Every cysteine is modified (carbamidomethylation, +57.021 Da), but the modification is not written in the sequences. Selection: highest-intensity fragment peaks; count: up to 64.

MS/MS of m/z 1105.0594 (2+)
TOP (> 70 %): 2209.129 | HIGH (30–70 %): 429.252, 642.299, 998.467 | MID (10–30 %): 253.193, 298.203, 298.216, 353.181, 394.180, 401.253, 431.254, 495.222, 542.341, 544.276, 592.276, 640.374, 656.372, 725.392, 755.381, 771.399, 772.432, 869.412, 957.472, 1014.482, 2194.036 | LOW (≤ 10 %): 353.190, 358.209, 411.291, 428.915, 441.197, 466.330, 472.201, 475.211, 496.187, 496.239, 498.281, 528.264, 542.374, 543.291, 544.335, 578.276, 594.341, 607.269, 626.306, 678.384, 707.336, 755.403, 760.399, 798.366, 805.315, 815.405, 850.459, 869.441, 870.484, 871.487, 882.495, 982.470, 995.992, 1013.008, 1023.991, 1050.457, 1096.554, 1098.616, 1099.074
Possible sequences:
1. LALMLNDVELVENIFTSCK: 99%
Mods: only the fixed ones; Chemical formula: C97H161N23O31S2; Matched intensity: 48%; Bonds covered: 13 of 18; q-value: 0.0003; Precursor neutral mass: 2208.104 Da; Order taken from the database: L1-A2, E9-V11, S17-K19
Ions assigned: 394.180 -> y3, 495.222 -> y4, 642.299 -> y5, 755.381 -> y6, 869.412 -> y7, 998.467 -> y8, 1013.008 -> y17 2+, 298.216 -> b3, 429.252 -> b4, 542.341 -> b5, 656.372 -> b6, 771.399 -> b7, 870.484 -> b8, 1096.554 -> p-NH3 2+, 2209.129 -> p, 496.187 -> internal FTSC

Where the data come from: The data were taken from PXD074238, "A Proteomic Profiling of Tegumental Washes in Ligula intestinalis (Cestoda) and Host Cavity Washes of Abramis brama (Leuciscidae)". Experimental condition: extract: PBS wash with protease inhibitors. Digestion protease: trypsin. Note that the instrument was timsTOF Pro.